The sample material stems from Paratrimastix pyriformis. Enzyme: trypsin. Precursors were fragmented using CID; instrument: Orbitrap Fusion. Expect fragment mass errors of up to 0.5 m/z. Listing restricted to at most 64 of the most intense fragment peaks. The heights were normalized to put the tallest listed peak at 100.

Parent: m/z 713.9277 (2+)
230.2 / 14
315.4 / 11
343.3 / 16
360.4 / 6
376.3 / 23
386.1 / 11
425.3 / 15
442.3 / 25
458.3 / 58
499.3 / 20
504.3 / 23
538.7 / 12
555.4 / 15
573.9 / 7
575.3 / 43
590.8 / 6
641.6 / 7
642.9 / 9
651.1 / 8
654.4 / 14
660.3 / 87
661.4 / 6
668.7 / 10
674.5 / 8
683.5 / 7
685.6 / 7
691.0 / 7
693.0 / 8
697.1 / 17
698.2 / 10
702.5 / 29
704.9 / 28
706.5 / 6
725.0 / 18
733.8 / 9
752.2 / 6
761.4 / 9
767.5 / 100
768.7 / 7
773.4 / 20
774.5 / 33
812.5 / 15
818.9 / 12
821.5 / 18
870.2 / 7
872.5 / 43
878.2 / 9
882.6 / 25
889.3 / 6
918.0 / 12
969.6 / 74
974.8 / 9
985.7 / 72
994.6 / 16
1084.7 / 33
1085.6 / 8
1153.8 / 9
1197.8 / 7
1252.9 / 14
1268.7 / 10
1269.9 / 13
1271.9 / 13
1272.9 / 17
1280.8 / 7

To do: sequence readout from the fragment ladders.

Precursor neutral mass is 1425.841 Da (m/z 713.9277, charge state 2+).

Here is the y series, read from the C-terminus and starting from water plus a proton (19.018):
y 442.3: +423.3 = a stretch of undetermined residues
y 555.4: +113.1 = L/I
y 654.4: +99.0 = V
y 767.5: +113.1 = L/I
y 882.6: +115.1 = D
y 969.6: +87.0 = S
y 1084.7: +115.1 = D
Remaining mass between the last y ion and MH+: 342.1 = L/I with the terminal +229.16

b-ion series, N-terminus onward, starting at 1.007 (a proton):
b1 343.3: +342.3 = L/I with the terminal +229.16
b2 458.3: +115.0 = D
b4 660.3: +202.0 = possibly A + M, or D + S, or T + T
b5 773.4: +113.1 = L/I
b6 872.5: +99.1 = V
b7 985.7: +113.2 = L/I
b9 1153.8: +168.1 = possibly A + P
b10 1252.9: +99.1 = V
From the last b ion to the whole peptide (MH+ - H2O): 155.9 = R

These steps get as far as [TMT6plex]-LDSDLVL[168.1 Da]VR, leaving the gaps open. Each L may be isoleucine.

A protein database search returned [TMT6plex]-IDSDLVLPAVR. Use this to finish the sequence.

PA accounts for the 168.1 gap (calc. 168.090).
Whole peptide: calculated 1425.839 Da, measured 1425.841.

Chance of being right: 0.99
Assigned peaks:
  315.4 a1
  343.3 b1
  425.3 y4-NH3
  442.3 y4
  458.3 b2
  555.4 y5
  654.4 y6
  660.3 b4
  661.4 b4 iso1
  704.9 parent-H2O 2+
  767.5 y7
  768.7 y7 iso1
  773.4 b5
  872.5 b6
  882.6 y8
  969.6 y9
  985.7 b7
  1084.7 y10
  1085.6 y10 iso1
  1153.8 b9
  1252.9 b10